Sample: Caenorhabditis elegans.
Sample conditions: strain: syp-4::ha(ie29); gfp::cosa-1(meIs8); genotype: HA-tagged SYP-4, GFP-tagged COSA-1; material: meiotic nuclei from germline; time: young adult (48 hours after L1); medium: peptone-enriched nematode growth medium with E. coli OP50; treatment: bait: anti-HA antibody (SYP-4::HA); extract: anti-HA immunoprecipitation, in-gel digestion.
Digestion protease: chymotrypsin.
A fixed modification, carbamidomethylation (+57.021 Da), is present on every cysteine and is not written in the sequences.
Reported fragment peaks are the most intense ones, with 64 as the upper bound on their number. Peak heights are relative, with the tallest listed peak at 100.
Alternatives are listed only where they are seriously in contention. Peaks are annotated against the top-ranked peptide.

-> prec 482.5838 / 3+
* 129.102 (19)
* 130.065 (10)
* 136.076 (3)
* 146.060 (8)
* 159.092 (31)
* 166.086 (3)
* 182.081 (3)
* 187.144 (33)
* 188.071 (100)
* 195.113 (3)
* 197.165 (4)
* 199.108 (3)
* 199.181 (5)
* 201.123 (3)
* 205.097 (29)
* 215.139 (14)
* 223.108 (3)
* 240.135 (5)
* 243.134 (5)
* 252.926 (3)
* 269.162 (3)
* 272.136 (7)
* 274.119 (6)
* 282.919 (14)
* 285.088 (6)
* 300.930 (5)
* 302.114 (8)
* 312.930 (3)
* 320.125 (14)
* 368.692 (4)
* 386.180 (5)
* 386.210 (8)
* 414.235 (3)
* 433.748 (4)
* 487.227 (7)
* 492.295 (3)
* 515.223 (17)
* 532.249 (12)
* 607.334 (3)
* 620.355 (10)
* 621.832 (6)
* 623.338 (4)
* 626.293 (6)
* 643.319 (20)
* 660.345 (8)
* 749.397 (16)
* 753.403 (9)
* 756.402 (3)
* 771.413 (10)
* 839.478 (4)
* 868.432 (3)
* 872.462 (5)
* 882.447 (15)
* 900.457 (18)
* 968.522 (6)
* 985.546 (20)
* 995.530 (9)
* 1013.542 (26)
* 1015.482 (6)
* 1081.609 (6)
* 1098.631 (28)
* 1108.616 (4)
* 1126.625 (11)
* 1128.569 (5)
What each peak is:
- immonium W, 159.092
- y1, 205.097
- b2, 272.136
- y2-H2O, 302.114
- y2, 320.125
- b3, 386.180
- b6²⁺, 386.210
- a4, 487.227
- b4, 515.223
- b5-NH3, 626.293
- b5, 643.319
- b6-H2O, 753.403
- b6, 771.413
- a7, 872.462
- b7-H2O, 882.447
- b7, 900.457
- a8, 985.546
- b8-H2O, 995.530
- b8, 1013.542
- a9, 1098.631
- b9-H2O, 1108.616
- b9, 1126.625
Proposed sequence: RDNEKKELLDW - almost certain
PTMs: none
Explained intensity: 46%
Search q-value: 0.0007
Protein: Histidine kinase/HSP90-like ATPase domain-containing protein (hsp-75, Q2L6Y6)
Residues: 536-546
Taxon: Caenorhabditis elegans
Observed mass: 1444.730 Da